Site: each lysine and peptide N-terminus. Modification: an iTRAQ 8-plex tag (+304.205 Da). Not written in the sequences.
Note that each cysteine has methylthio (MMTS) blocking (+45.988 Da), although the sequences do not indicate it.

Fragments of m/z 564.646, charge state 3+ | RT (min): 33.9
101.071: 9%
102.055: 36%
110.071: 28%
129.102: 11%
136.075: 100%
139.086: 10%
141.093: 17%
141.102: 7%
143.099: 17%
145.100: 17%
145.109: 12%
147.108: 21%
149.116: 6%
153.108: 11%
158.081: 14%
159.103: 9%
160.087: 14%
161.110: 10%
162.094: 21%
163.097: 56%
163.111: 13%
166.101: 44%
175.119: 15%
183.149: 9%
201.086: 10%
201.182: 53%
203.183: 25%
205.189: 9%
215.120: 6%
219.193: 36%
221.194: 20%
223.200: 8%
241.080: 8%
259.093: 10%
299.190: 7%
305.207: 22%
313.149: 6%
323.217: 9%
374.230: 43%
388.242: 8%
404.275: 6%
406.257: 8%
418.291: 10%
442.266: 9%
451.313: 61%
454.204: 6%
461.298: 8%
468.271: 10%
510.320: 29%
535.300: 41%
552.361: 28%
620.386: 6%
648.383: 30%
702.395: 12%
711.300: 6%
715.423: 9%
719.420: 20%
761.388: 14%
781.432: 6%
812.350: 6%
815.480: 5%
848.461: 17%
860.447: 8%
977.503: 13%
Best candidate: TELAEEYTK
ID confidence: almost certain
Intensity explained: 32% | Bonds covered: 8 of 8 | Measured neutral mass: 1690.916 Da
What each peak is:
136.075  Imm-Y
451.313  y1
535.300  b2
102.055  Imm-E
648.383  b3
552.361  y2
719.420  b4
848.461  b5
977.503  b6
715.423  y3
406.257  b1
620.386  a3

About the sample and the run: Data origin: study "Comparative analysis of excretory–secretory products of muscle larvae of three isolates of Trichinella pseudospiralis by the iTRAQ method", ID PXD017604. Taxon: Trichinella pseudospiralis. Recorded for this sample: material: excretory-secretory products of muscle larvae; time: muscle larva stage; isolates mixed: USA, Australia, Russia (2 channels each). Digestion: trypsin. Instrument: Q Exactive.